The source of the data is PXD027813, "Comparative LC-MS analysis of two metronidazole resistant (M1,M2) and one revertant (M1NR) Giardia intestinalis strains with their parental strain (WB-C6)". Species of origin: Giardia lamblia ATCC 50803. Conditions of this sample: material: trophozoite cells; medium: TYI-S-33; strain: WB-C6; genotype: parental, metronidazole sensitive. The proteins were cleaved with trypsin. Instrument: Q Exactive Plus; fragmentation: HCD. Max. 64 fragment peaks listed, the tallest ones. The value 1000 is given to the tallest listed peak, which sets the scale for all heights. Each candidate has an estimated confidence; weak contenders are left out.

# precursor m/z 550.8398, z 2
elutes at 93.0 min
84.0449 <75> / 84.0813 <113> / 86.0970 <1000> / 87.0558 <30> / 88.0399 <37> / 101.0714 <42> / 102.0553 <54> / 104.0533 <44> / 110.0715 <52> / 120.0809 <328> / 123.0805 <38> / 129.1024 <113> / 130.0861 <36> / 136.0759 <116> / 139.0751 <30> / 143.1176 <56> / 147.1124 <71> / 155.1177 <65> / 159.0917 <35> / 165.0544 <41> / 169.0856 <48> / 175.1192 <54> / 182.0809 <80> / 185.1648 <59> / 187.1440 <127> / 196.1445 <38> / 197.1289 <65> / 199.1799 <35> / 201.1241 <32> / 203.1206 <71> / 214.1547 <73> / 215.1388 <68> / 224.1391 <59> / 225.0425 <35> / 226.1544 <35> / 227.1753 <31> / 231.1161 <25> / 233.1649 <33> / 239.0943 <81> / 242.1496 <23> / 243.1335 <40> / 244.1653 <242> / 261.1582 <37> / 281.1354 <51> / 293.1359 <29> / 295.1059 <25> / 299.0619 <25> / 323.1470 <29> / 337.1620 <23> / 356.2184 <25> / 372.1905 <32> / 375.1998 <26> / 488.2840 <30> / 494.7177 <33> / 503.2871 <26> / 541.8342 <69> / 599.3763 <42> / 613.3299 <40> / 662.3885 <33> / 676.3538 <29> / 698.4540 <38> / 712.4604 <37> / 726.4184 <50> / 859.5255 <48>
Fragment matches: y_1 +K at 147.1124 | y_2 +P at 244.1653 | y_5 +ELL at 599.3763 | y_6 +L at 712.4604 | y_7 +F at 859.5255 | b_2 +QL at 242.1496 | y_1-H2O at 129.1024 | y_1-NH3 at 130.0861 | y_2-H2O at 226.1544 | b_2-H2O at 224.1391 | b_3-NH3 at 372.1905 | b_5-H2O at 613.3299 | b_6-H2O at 726.4184 | a_1 at 101.0714 | a_2 at 214.1547 | parent-H2O²⁺ at 541.8342 | LL-CO internal at 199.1799 | LE-CO internal at 215.1388 | LL internal at 227.1753 | LF-CO internal at 233.1649 | LE internal at 243.1335 | LF internal at 261.1582 | LEL internal at 356.2184 | LFLE internal at 503.2871 | imm E-H2O at 84.0449 | imm K-NH3 at 84.0813 | imm L/I at 86.0970 | imm E at 102.0553 | imm F at 120.0809
Leading candidate: QLFLELLPK (near certain, 99%)
Mods: none
Calculated mass: 1099.6641 Da
Precursor error: +0.8 ppm
Intensity explained: 64%
Cleavages seen: 5 of 8
Precursor neutral mass: 1099.665 Da
Residues the ladder does not order: Q1-L2, E5-L7